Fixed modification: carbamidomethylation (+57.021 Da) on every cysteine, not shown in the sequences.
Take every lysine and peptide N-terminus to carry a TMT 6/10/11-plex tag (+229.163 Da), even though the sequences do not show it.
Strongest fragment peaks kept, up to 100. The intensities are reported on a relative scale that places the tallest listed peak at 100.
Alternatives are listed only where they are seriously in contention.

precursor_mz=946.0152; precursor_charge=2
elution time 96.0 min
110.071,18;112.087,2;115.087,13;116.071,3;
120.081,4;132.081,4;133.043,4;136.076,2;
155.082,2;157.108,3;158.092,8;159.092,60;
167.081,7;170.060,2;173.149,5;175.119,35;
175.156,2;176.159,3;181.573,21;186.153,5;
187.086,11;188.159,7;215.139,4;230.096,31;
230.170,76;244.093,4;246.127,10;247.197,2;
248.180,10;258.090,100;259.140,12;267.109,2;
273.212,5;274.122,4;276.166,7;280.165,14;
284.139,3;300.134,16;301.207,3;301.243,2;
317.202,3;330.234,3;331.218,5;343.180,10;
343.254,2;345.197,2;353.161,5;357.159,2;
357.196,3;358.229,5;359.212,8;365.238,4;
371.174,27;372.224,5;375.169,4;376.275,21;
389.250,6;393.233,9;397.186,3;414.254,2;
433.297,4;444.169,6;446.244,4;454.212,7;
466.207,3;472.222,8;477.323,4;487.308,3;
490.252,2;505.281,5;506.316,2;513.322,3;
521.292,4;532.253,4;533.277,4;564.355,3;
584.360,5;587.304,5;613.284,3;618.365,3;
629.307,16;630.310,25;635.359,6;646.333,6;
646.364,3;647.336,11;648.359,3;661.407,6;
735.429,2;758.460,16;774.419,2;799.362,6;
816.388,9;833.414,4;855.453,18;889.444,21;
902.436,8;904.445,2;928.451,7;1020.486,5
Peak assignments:
ion	m/z
cleaved tag	230.170
a1	331.218
b1	359.212
y1	376.275
b2	446.244
y2	477.323
a3	505.281
b3	533.277
y3	564.355
a4	618.365
b4	646.364
y4	661.407
y5	758.460
b5	774.419
b6	889.444
b7	1020.486
Match: ESSLQDMLPPSTK (90%)
Mods: only the fixed ones
Elemental formula: C76[13C]8H141N17[15N]2O27S
Theoretical neutral mass: 1890.0174 Da
Precursor mass error: -0.8 ppm
Backbone bonds with an ion: 12 of 12
Order not shown by the fragments: none

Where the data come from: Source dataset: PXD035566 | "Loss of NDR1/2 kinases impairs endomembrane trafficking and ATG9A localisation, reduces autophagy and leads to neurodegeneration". Species sampled: Mus musculus. The sample: strain: C57BL/6J background; material: hippocampus; time: postnatal day 20; extract: total proteome (phospho-enrichment flow-through), high-pH reversed-phase fraction; tmt mix: 5 control and 5 Ndr1/2 double knockout hippocampi; fraction: high-pH fraction 4. Protease for the digest: trypsin. The mass spectrometer used was Orbitrap Eclipse, with HCD as the fragmentation method.